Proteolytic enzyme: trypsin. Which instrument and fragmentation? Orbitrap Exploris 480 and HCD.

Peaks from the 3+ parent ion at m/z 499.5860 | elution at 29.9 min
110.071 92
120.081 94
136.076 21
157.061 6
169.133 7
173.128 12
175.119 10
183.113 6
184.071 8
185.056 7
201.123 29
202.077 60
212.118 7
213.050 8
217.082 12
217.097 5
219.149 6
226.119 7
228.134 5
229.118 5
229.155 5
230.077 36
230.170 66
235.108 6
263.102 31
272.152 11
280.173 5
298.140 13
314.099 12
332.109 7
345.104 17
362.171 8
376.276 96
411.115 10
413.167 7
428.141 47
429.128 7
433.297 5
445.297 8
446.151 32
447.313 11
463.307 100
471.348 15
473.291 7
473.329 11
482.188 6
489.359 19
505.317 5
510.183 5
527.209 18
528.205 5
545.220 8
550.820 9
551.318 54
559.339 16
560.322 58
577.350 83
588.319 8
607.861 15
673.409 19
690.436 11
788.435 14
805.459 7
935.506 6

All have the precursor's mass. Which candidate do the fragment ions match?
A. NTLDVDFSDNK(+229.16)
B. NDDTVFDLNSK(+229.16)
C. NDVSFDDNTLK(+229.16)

Option B, NDDTVFDLNSK(+229.16). Match counts for b and y ions: 1 for A, 9 for B and 3 for C.

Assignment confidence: high, 99%
Labelled peaks: y1 at 376.276 | y2 at 463.307 | y3 at 577.350 | y4 at 690.436 | y5 at 805.459 | b2 at 230.077 | b3 at 345.104 | b4 at 446.151 | b5 at 545.220 | y2-H2O at 445.297 | y3-H2O at 559.339 | y3-NH3 at 560.322 | y3-H2O^2 at 280.173 | y4-NH3 at 673.409 | y5-NH3 at 788.435 | y6-NH3 at 935.506 | b2-NH3 at 213.050 | b4-H2O at 428.141 | b4-NH3 at 429.128 | b5-H2O at 527.209 | int. TV-CO at 173.128 | int. TV-H2O at 183.113 | int. TV at 201.123 | int. DT at 217.082 | int. LN at 228.134 | int. DL at 229.118 | int. FD-CO at 235.108 | int. FD at 263.102 | int. DDT-H2O at 314.099 | int. DDT at 332.109 | int. VFD at 362.171 | imm F at 120.081 | cleaved tag at 230.170